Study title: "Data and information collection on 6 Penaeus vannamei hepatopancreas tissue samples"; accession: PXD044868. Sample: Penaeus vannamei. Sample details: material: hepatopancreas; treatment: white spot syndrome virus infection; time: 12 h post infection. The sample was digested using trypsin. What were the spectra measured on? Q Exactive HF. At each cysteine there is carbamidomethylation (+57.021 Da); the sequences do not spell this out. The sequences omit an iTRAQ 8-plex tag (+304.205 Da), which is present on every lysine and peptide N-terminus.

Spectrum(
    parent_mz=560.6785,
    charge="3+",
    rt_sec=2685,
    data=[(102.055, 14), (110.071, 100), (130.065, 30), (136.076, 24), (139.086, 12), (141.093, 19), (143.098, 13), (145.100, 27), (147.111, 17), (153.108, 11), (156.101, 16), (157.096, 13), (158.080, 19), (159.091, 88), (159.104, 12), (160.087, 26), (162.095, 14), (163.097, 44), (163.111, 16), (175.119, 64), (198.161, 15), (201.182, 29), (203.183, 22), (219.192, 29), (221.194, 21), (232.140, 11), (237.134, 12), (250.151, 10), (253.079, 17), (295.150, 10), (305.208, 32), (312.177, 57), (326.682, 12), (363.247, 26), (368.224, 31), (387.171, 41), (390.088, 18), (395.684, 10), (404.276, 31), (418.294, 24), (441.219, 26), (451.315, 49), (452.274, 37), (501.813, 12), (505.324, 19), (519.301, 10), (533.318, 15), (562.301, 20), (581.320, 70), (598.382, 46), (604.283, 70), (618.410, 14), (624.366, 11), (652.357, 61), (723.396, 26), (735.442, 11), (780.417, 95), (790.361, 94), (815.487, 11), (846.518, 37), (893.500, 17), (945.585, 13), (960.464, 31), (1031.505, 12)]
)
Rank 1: VTIIDVHFK [99%]
Modifications: only the fixed ones; Molecular formula: C65[13C]14H130N18[15N]2O19; Monoisotopic mass: 1679.0232 Da; Error: -5.6 ppm; From protein: Glucosidase II subunit alpha (C7M84_001073, A0A3R7PRD0); Location: 438-446
Annotated peaks:
m/z 451.315: y1
m/z 598.382: y2
m/z 735.442: y3
m/z 368.224: y3++
m/z 404.276: b1
m/z 505.324: b2
m/z 618.410: b3
m/z 846.518: b5
m/z 945.585: b6
m/z 110.071: Imm-H
m/z 305.208: cleaved tag